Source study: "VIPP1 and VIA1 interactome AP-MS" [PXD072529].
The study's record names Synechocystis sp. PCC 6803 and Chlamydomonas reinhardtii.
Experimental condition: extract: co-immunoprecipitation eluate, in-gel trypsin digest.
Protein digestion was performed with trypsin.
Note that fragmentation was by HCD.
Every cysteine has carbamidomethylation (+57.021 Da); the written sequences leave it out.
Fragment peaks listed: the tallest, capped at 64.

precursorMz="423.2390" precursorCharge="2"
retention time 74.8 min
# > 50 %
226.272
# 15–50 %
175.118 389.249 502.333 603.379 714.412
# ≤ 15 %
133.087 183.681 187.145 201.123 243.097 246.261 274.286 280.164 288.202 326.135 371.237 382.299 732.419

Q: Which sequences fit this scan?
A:
1. [Acetyl]-AETLTLR (very strong)

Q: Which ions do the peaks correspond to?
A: 175.118 (y1), 243.097 (b2), 288.202 (y2), 326.135 (b3-H2O), 371.237 (y3-H2O), 389.249 (y3), 502.333 (y4), 603.379 (y5), 714.412 (y6-H2O), 732.419 (y6)

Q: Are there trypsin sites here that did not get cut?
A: Missed sites: 0.

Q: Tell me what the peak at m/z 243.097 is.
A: Peak m/z 243.097 -> b2: the first 2 residues (AE), charge 1+.

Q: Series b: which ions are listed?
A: b2.